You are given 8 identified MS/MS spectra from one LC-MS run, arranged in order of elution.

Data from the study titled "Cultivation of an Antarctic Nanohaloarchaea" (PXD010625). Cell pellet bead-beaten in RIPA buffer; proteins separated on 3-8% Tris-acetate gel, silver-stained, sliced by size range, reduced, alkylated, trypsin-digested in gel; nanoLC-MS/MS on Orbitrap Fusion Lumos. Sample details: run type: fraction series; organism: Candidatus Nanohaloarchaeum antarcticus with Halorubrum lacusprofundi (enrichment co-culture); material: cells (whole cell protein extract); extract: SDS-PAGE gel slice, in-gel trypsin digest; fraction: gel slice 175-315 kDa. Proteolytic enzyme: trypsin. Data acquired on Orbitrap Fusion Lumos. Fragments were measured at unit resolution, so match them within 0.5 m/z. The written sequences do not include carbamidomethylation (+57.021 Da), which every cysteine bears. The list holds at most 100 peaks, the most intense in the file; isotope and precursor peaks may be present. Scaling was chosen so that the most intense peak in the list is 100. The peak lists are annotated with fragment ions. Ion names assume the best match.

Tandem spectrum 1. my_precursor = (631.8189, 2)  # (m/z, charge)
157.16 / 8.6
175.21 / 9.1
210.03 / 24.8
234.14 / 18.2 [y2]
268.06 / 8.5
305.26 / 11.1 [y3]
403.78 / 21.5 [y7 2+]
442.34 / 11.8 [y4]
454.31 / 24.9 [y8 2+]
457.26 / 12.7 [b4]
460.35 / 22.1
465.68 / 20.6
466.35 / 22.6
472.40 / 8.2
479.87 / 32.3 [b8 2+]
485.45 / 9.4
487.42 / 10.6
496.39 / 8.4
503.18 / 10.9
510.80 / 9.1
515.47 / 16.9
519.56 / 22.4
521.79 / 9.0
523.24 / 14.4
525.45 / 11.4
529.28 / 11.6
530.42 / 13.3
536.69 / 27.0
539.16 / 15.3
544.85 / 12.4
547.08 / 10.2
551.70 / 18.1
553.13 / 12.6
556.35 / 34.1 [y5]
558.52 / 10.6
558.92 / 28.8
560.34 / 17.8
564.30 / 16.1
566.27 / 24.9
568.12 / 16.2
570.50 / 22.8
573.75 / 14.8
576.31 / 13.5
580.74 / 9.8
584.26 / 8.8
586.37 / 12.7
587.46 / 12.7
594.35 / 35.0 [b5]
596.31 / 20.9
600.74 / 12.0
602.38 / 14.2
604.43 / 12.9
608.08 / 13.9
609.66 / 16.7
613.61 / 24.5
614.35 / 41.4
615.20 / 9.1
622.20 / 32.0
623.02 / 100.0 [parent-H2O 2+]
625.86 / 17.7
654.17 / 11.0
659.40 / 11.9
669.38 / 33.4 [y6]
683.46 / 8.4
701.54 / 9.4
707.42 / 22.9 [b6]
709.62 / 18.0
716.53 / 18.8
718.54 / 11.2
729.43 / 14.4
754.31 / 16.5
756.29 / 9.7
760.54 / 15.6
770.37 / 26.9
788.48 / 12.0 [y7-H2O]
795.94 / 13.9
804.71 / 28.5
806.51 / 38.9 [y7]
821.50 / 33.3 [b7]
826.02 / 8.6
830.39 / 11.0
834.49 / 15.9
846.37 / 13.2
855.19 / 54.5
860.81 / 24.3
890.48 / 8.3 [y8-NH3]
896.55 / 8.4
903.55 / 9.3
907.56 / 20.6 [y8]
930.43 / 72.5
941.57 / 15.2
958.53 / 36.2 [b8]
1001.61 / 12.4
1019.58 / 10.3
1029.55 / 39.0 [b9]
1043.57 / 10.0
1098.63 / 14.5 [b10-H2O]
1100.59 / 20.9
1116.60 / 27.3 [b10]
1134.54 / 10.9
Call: (-17.03)-QLMTHINHASK
Confidence in the match: 0.99
Other contenders: none
Modifications: cyclisation to pyroglutamate on the N-terminus | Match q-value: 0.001 | Observed mass: 1261.623 Da

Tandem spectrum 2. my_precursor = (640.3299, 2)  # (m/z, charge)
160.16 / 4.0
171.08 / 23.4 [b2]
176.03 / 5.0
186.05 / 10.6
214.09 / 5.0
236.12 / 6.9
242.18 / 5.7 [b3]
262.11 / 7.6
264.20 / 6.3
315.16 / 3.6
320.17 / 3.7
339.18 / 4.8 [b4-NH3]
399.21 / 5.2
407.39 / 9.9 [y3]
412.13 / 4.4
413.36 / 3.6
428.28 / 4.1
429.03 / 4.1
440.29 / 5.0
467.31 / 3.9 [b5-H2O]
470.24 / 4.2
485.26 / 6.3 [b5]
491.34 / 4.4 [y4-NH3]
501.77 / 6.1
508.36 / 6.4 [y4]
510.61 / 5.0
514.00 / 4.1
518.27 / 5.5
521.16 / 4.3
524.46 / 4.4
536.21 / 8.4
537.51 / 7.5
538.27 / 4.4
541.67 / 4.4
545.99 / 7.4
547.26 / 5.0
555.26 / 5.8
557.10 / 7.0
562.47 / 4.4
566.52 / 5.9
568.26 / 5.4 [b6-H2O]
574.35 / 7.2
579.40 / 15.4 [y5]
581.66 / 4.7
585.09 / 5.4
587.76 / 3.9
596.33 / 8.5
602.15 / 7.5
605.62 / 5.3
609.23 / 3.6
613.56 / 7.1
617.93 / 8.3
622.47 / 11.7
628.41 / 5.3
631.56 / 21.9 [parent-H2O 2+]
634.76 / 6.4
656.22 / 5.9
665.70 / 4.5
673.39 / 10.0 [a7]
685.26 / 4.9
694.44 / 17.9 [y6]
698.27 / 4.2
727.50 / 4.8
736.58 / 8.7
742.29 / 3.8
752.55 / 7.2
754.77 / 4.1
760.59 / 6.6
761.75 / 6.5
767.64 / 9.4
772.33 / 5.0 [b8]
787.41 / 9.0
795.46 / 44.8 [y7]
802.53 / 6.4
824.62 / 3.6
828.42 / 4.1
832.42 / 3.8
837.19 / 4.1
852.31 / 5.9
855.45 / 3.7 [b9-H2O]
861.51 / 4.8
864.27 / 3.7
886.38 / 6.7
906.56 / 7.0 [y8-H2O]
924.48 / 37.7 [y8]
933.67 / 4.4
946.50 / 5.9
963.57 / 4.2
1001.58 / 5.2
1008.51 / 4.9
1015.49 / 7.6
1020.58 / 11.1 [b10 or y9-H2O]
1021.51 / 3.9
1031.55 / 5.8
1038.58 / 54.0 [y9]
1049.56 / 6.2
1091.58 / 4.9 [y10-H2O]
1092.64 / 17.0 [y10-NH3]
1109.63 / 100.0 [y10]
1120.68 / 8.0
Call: AVANETDATFIK
Confidence in the match: 0.99
Other contenders: none
Modifications: none | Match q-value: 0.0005 | Observed mass: 1278.645 Da

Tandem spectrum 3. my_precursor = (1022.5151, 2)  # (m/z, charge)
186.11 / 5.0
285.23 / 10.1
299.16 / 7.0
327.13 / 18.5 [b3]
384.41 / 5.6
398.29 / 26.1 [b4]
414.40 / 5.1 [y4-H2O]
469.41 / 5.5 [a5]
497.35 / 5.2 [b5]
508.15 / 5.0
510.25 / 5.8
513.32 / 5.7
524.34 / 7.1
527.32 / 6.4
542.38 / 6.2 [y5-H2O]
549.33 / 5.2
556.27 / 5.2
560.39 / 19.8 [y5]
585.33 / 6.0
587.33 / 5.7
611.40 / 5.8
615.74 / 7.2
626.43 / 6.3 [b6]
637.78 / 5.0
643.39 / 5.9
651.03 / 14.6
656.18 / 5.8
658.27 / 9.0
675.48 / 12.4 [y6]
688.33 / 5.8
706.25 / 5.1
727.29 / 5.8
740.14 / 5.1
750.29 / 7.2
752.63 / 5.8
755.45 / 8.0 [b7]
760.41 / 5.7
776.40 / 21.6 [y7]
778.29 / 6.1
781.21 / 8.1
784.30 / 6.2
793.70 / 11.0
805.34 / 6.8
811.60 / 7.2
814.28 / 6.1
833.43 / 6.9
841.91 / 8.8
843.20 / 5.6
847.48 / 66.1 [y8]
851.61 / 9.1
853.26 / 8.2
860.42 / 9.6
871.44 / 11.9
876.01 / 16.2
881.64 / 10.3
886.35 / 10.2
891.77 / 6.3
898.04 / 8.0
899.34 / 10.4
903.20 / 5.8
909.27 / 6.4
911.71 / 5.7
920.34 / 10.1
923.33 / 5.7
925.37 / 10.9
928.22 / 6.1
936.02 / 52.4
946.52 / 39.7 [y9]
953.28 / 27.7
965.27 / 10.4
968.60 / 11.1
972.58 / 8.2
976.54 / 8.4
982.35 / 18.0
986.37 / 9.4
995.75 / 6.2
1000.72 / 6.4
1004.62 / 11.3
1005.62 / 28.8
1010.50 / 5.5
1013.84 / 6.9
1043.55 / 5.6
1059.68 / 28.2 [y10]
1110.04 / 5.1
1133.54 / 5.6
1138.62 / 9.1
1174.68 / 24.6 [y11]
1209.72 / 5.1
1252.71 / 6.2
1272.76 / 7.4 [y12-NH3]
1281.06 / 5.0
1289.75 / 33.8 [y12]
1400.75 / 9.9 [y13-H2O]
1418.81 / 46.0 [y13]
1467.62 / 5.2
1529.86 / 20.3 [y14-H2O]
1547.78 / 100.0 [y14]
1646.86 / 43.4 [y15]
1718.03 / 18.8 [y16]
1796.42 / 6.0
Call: VLNAVEEDDLVATDQSGIR
Confidence in the match: 0.99
Other contenders: none
Modifications: none | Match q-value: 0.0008 | Observed mass: 2043.016 Da

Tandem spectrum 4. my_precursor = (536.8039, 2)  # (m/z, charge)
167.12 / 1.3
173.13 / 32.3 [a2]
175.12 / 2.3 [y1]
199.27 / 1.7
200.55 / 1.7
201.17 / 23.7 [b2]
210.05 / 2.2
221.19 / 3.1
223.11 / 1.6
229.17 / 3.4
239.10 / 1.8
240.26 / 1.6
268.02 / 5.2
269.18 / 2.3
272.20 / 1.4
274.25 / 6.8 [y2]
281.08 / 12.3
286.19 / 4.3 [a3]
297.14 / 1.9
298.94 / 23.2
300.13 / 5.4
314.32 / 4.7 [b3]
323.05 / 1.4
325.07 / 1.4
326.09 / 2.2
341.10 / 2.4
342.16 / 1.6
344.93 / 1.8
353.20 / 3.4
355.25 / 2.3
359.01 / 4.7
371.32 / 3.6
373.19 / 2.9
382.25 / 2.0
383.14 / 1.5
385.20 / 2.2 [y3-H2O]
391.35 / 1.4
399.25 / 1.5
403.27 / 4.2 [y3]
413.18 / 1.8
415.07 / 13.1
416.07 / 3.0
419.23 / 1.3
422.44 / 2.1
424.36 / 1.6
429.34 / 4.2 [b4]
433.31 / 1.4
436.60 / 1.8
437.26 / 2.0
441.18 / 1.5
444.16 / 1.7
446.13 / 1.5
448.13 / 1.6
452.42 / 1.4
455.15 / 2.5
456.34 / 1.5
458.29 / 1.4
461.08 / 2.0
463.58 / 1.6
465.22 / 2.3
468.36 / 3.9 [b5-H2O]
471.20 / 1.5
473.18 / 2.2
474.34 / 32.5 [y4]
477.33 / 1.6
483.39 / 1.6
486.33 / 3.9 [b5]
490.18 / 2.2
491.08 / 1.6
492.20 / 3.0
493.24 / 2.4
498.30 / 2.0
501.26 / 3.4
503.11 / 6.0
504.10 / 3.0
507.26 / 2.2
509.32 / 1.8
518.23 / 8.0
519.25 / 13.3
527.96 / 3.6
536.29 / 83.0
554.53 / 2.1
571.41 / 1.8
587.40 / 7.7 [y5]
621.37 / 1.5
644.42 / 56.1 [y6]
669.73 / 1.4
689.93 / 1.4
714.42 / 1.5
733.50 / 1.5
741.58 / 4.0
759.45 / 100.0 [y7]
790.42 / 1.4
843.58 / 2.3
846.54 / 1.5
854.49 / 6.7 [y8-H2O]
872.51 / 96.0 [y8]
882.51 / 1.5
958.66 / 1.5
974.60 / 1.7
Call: SLLDGIAEVR
Confidence in the match: 0.99
Other contenders: none
Modifications: none | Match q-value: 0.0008 | Observed mass: 1071.593 Da

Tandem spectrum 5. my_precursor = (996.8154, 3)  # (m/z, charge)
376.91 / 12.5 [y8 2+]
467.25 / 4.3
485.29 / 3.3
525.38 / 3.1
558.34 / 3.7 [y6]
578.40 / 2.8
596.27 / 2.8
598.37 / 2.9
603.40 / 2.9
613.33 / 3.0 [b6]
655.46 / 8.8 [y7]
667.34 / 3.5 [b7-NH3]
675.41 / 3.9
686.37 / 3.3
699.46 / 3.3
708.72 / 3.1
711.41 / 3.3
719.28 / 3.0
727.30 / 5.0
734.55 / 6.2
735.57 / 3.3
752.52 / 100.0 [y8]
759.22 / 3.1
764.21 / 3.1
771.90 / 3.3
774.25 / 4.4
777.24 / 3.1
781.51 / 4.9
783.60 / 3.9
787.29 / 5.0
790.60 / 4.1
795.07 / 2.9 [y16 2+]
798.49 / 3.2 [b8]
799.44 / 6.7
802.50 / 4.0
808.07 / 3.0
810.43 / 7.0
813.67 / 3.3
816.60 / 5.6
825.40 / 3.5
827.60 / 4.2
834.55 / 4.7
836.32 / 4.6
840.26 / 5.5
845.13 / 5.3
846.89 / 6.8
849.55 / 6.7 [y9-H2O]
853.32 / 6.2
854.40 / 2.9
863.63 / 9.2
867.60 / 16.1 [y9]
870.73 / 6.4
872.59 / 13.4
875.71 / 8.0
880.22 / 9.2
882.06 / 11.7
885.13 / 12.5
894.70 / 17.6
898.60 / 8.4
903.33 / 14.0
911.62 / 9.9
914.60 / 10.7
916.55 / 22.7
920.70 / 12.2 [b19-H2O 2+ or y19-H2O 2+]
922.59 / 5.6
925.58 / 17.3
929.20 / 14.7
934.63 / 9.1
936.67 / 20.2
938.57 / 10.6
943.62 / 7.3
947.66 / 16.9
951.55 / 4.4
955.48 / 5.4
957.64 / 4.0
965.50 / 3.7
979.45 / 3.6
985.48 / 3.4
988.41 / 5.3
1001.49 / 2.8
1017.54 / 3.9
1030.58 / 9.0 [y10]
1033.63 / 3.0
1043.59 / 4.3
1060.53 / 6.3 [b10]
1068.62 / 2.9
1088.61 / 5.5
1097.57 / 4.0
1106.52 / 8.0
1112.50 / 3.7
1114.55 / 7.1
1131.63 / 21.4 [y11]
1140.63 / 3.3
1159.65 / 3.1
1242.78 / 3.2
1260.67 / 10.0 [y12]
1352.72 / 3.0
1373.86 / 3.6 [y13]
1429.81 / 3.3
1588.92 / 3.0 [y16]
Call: INAENAANDFAPATGGTLETYDPPGGIGVR
Confidence in the match: 0.90
Other contenders: none
Modifications: none | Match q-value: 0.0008 | Observed mass: 2987.424 Da

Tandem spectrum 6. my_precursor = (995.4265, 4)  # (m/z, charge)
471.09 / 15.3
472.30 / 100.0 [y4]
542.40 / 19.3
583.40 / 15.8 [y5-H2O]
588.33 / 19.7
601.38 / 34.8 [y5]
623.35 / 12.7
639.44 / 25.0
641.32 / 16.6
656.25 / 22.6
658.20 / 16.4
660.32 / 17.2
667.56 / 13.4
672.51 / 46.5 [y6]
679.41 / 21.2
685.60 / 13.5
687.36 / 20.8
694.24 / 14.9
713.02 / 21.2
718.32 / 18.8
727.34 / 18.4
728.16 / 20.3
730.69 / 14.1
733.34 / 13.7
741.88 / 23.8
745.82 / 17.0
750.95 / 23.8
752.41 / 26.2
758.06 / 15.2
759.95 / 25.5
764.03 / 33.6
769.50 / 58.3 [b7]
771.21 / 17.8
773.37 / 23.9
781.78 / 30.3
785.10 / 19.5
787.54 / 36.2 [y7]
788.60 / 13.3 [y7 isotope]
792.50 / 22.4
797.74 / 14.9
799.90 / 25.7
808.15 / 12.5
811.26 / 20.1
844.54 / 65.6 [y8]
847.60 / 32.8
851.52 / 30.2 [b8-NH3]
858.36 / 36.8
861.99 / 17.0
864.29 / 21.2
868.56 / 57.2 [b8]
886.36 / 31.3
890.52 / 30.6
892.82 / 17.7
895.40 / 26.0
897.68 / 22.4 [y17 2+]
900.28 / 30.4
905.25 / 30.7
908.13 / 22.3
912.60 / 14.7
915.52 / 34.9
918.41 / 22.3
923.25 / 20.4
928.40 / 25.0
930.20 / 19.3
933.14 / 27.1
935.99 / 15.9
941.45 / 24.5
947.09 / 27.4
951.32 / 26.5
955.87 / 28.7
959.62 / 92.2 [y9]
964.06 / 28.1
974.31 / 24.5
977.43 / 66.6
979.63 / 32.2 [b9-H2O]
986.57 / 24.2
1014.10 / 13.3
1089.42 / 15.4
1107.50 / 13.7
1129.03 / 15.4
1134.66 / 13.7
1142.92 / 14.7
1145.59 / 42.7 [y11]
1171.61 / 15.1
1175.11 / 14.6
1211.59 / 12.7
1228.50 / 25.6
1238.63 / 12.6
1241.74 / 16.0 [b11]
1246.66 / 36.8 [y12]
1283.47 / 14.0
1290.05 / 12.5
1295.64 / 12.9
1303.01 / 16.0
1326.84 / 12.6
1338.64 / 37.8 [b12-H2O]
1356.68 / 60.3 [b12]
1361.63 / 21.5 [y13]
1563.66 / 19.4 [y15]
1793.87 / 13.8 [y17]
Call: QVALDEIVEEDDVAAGVESESDDSDDTGEDGDAEPTVR
Confidence in the match: 0.90
Other contenders: none
Modifications: none | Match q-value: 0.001 | Observed mass: 3977.677 Da

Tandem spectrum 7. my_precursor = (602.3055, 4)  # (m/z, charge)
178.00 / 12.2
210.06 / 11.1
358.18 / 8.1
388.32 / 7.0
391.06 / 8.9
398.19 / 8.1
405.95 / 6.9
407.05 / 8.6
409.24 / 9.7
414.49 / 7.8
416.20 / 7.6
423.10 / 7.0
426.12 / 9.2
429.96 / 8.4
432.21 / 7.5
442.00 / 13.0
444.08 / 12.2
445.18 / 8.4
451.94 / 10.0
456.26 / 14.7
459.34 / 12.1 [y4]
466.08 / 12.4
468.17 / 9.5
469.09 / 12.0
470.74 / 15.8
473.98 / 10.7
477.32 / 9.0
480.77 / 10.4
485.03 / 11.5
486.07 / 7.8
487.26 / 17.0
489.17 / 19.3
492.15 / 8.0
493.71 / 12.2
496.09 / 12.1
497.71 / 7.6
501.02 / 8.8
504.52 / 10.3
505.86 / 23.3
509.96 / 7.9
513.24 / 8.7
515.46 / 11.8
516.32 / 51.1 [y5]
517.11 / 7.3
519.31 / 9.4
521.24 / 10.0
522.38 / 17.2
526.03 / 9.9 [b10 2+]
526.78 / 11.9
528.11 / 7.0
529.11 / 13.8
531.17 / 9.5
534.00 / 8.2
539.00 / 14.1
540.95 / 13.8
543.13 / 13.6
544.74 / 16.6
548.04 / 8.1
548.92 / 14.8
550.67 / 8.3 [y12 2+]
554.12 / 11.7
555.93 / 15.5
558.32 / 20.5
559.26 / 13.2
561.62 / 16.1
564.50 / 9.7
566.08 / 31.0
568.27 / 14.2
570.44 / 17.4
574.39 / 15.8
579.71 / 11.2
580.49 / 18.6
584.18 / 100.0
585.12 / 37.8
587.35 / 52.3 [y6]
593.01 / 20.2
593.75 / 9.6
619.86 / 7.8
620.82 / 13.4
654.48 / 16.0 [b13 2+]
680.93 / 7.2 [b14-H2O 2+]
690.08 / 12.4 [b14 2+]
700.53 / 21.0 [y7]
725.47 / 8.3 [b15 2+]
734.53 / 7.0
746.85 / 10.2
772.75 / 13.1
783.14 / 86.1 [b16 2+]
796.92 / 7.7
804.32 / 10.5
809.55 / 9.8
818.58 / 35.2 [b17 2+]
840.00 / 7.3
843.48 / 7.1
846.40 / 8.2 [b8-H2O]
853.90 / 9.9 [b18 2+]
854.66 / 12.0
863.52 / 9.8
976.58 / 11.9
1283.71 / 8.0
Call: APLPDDVRADAADAADAALAGLNGR
Confidence in the match: 0.99
Other contenders: none
Modifications: none | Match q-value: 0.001 | Observed mass: 2405.193 Da

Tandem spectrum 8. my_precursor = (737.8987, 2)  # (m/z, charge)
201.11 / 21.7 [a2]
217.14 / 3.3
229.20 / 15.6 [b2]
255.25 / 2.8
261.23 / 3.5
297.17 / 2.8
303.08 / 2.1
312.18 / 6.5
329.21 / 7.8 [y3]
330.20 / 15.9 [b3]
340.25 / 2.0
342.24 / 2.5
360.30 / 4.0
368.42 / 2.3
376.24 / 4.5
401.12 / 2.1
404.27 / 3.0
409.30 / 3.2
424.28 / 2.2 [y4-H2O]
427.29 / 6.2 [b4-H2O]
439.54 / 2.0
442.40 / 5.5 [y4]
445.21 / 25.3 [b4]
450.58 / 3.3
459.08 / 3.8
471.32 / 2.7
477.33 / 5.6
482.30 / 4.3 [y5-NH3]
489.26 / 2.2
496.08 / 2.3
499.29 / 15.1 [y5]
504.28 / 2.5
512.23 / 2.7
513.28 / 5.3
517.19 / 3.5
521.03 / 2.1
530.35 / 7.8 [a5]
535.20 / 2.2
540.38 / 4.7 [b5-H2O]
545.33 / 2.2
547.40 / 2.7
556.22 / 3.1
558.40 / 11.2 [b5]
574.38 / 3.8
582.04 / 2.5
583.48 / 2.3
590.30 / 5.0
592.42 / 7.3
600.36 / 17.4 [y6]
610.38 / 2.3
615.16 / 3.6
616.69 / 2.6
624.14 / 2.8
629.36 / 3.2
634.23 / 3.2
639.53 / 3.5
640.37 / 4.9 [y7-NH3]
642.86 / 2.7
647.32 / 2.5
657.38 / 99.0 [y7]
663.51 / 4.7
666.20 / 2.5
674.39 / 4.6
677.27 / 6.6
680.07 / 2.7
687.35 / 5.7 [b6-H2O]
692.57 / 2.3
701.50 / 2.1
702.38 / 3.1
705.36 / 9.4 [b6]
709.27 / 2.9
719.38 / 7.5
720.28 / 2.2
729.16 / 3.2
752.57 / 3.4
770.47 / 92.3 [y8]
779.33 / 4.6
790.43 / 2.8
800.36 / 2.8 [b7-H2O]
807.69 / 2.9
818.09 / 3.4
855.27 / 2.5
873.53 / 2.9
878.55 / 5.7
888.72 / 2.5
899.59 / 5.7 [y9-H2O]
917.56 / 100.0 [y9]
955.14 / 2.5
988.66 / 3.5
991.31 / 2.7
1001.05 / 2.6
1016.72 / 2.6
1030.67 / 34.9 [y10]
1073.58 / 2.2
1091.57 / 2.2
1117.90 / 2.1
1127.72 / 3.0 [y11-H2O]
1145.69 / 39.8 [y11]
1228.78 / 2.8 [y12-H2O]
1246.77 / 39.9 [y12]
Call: DITDLFLGTGLGPR
Confidence in the match: 0.99
Other contenders: none
Modifications: none | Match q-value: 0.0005 | Observed mass: 1473.783 Da